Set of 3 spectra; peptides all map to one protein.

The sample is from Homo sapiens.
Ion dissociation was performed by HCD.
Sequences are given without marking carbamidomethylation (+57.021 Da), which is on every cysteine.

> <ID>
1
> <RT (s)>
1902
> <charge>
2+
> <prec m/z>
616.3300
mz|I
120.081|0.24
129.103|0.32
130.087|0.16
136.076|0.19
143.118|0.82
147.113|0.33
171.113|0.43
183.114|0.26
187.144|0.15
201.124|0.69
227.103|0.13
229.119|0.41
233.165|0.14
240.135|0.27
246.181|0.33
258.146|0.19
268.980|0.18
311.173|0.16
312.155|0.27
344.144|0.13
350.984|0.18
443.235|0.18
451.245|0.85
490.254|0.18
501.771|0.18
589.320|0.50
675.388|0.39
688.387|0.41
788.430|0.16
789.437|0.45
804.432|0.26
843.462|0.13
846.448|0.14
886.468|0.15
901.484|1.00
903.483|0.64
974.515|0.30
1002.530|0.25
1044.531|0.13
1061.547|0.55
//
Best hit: GLSANTVVEDVK
Conf.: confident, 99%
Peak assignments: y1-18 at 129.103 | y1-17 at 130.087 | a2 at 143.118 | y1 at 147.113 | b2 at 171.113 | LS-18 internal at 183.114 | LS internal at 201.124 | VE internal at 229.119 | b3-18 at 240.135 | y2 at 246.181 | b3 at 258.146 | b4-18 at 311.173 | VED internal at 344.144 | y8-18^2 at 443.235 | y4 at 490.254 | y5 at 589.320 | y6 at 688.387 | y7 at 789.437 | y8 at 903.483 | y9 at 974.515 | y10-17 at 1044.531 | y10 at 1061.547

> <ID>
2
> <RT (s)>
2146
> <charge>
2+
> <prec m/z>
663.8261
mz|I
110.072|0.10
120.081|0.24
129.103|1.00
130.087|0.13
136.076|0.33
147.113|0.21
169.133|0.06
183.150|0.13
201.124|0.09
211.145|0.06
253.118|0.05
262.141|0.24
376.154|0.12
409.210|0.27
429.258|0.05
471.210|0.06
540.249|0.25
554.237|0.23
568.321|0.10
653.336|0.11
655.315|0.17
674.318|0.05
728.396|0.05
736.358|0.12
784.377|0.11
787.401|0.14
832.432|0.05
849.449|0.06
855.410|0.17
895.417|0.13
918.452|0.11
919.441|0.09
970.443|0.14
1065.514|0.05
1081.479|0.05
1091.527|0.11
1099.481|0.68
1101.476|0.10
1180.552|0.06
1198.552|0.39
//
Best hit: KVEDAMLMFDK
Conf.: confident, 99%
Peak assignments: F immonium at 120.081 | y1-18 at 129.103 | y1-17 at 130.087 | y1 at 147.113 | b2-17 at 211.145 | y2 at 262.141 | y3 at 409.210 | y4 at 540.249 | y5 at 653.336 | p-17^2 at 655.315 | b6 at 674.318 | y6 at 784.377 | b7 at 787.401 | y7 at 855.410 | b8 at 918.452 | y8 at 970.443 | b9 at 1065.514 | y9-18 at 1081.479 | y9 at 1099.481 | b10 at 1180.552 | y10 at 1198.552

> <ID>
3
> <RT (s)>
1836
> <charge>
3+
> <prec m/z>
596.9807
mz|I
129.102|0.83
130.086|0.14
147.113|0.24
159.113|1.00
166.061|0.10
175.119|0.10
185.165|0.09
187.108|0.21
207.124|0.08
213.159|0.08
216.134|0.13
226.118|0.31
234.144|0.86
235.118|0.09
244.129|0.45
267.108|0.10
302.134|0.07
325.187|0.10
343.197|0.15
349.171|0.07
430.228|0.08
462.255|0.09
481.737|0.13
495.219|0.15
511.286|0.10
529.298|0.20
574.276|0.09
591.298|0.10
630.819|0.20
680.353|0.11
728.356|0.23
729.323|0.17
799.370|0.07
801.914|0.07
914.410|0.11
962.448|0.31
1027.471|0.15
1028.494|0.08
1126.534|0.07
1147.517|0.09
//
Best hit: SVDKVLGQPHHELDSK
Conf.: confident, 99%
Peak assignments: y1-18 at 129.102 | y1-17 at 130.086 | y1 at 147.113 | a2 at 159.113 | VL-28 internal at 185.165 | b2 at 187.108 | PH-28 internal at 207.124 | VL internal at 213.159 | y2-18 at 216.134 | QP internal at 226.118 | y2 at 234.144 | PH internal at 235.118 | DK internal at 244.129 | HE internal at 267.108 | b3 at 302.134 | VDK internal at 343.197 | y3 at 349.171 | b4 at 430.228 | y4 at 462.255 | y8^2 at 481.737 | HELD internal at 495.219 | b5-18 at 511.286 | b5 at 529.298 | y10^2 at 574.276 | y5 at 591.298 | y11^2 at 630.819 | y12^2 at 680.353 | y6 at 728.356 | y14^2 at 801.914

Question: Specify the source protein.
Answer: RNA-binding protein Musashi homolog 2 (MSI2, Q96DH6).

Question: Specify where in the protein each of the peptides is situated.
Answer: SVDKVLGQPHHELDSK (74-89), GLSANTVVEDVK (116-127), KVEDAMLMFDK (135-145).

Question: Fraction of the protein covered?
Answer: 39 out of 328 residues (12%).